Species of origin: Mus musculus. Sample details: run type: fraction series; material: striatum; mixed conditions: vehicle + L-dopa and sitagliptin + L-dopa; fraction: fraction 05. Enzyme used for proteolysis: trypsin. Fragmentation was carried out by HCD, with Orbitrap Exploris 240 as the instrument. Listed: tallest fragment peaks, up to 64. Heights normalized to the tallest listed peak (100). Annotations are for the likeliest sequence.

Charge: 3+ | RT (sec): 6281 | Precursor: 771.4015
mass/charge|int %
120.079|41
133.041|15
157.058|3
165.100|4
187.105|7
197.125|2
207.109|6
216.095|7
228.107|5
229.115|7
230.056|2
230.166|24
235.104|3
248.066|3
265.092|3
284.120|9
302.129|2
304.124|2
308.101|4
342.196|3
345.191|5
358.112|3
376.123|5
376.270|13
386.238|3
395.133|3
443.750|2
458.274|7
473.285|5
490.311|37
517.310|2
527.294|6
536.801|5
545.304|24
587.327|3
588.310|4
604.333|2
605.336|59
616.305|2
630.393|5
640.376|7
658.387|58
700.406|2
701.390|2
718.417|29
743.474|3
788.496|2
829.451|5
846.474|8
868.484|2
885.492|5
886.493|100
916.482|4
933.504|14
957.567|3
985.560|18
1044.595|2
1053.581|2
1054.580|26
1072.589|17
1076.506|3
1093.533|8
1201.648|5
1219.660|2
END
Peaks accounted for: 376.270 -> y1 +K[TMT6plex], 490.311 -> y2 +N, 605.336 -> y3 +D, 718.417 -> y4 +I, 846.474 -> y5 +Q, 933.504 -> y6 +S, 1093.533 -> y7 +C[Carbamidomethyl], 345.191 -> b1 +[TMT6plex]-D, 458.274 -> b2 +L, 545.304 -> b3 +S, 658.387 -> b4 +L, 886.493 -> b6 +LD, 985.560 -> b7 +V, 1072.589 -> b8 +S, 1219.660 -> b9 +F, 473.285 -> y2-NH3, 587.327 -> y3-H2O, 588.310 -> y3-NH3, 700.406 -> y4-H2O, 701.390 -> y4-NH3, 829.451 -> y5-NH3, 916.482 -> y6-NH3, 1076.506 -> y7-NH3, 527.294 -> b3-H2O, 640.376 -> b4-H2O, 868.484 -> b6-H2O, 1054.580 -> b8-H2O, 1201.648 -> b9-H2O, 517.310 -> a3, 630.393 -> a4, 957.567 -> a7, 1044.595 -> a8, 187.105 -> internal VS, 207.109 -> internal SF-CO, 216.095 -> internal SQ, 229.115 -> internal LD, 230.056 -> internal C[Carbamidomethyl]S-H2O, 235.104 -> internal SF, 248.066 -> internal C[Carbamidomethyl]S, 284.120 -> internal DVS-H2O, 302.129 -> internal DVS, 308.101 -> internal FC[Carbamidomethyl], 342.196 -> internal LLD, 358.112 -> internal C[Carbamidomethyl]SQ-H2O, 376.123 -> internal C[Carbamidomethyl]SQ, 395.133 -> internal SFC[Carbamidomethyl], 120.079 -> Imm-F, 133.041 -> Imm-C(cam), 230.166 -> intact tag
Candidates, best first:
1. [TMT6plex]-DLSLLDVSFC[Carbamidomethyl]SQIDNK[TMT6plex] (confident)
PTMs: a TMT 6/10/11-plex tag on the N-terminus, carbamidomethylation on C10 and a TMT 6/10/11-plex tag on K16; Monoisotopic mass: 2311.2135 Da; Backbone bonds with an ion: 14 of 15; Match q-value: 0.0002; Protein match: F-box/LRR-repeat protein 4 (Fbxl4, Q8BH70); Protein positions: 586-601; Observed mass: 2311.183 Da; Order not shown by the fragments: L5-D6